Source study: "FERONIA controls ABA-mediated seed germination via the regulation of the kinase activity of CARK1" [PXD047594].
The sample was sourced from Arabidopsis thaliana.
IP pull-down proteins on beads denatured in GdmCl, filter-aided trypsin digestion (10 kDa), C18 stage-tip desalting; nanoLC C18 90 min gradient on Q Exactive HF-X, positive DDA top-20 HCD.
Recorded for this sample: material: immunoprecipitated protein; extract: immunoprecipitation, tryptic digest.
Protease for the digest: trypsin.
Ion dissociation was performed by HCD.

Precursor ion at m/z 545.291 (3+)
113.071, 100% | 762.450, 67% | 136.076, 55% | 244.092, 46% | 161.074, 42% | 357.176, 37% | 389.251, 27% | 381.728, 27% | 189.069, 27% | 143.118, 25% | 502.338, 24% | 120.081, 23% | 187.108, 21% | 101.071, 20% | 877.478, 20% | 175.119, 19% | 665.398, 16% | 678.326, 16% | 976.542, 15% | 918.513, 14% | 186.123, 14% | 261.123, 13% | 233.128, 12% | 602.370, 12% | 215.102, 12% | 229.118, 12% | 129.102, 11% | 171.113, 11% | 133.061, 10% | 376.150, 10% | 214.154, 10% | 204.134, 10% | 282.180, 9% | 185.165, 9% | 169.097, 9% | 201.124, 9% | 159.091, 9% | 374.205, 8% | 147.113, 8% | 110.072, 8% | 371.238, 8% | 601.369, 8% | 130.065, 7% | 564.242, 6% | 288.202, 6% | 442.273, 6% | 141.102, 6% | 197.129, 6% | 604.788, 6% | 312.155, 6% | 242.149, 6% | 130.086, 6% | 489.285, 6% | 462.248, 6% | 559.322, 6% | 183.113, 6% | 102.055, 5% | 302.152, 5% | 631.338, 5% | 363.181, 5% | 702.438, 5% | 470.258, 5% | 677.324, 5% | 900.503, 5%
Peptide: GMLDQIVDPYLK[Carbamidomethyl]GK
P(correct): 0.90
Modified residues: carbamidomethylation on K12; Molecular formula: C73H120N18O22S; Theoretical neutral mass: 1632.8545 Da; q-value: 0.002; Neutral mass: 1632.851 Da; Residues the ladder does not order: G1-M2, D4-I6
Marked peaks:
immonium Q 101.071
y1-H2O+ 129.102
y1-NH3+ 130.086
immonium Y 136.076
y1+ 147.113
a2+ 161.074
y2-H2O+ 186.123
y2-NH3+ 187.108
b2+ 189.069
y2+ 204.134
b3+ 302.152
int(VDP) 312.155
int(LDQ) 357.176
y3-H2O+ 371.238
int(PYL) 374.205
int(DPY) 376.150
y6++ 381.728
y3+ 389.251
int(LDQI) 470.258
y4+ 502.338
int(PYLK[Carbamidomethyl]) 559.322
y5+ 665.398
y6+ 762.450
y7+ 877.478
y8+ 976.542